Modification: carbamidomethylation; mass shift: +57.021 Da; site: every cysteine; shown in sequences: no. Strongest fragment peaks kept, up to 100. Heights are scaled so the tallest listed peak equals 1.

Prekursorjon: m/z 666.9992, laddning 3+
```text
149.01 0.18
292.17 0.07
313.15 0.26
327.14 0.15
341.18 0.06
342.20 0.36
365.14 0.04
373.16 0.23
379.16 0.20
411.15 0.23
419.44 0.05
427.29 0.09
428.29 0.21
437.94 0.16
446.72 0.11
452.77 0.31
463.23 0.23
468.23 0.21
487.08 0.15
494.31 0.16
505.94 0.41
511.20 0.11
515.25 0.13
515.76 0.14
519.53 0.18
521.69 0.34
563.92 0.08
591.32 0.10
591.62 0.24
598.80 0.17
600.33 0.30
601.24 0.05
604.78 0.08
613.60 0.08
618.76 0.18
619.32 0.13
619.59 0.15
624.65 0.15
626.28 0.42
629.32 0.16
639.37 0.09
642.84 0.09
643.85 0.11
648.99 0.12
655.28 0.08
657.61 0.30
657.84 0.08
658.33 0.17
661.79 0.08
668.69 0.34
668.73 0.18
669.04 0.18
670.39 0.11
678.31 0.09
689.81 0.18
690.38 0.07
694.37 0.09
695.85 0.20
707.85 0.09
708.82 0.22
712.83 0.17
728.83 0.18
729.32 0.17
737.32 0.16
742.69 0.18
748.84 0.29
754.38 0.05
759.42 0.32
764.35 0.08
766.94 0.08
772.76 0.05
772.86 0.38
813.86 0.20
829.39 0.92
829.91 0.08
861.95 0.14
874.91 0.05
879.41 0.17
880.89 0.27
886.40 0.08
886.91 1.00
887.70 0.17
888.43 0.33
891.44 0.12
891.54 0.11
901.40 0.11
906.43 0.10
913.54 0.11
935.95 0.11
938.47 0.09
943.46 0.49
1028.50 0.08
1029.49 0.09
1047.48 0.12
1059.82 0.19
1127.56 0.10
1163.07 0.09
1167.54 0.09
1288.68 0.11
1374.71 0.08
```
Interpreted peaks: [(626.28, "y5"), (754.38, "y6"), (891.44, "y7"), (1028.50, "y8"), (1127.56, "y9"), (772.86, "y12++"), (829.39, "y13++"), (886.91, "y14++"), (943.46, "y15++"), (342.20, "b3"), (728.83, "y11-NH3++"), (764.35, "y12-NH3++"), (365.14, "internal-YNS"), (1029.49, "y8 isotope")]
Proposed sequence: LLDIACWVHHKYNSDK
Certainty: 0.99
Other contenders: none
Monoisotopic mass: 1997.9782 Da; Matched intensity: 25%; Cleavages seen: 9 of 15; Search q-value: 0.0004; Precursor neutral mass: 1997.976 Da; Residues the ladder does not order: A5-W7, Y12-K16

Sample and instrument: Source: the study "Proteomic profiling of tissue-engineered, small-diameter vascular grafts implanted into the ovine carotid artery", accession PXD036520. The biological material was derived from Ovis aries. The protein sample was treated with trypsin for digestion. The experiment used timsTOF Pro as its mass spectrometer.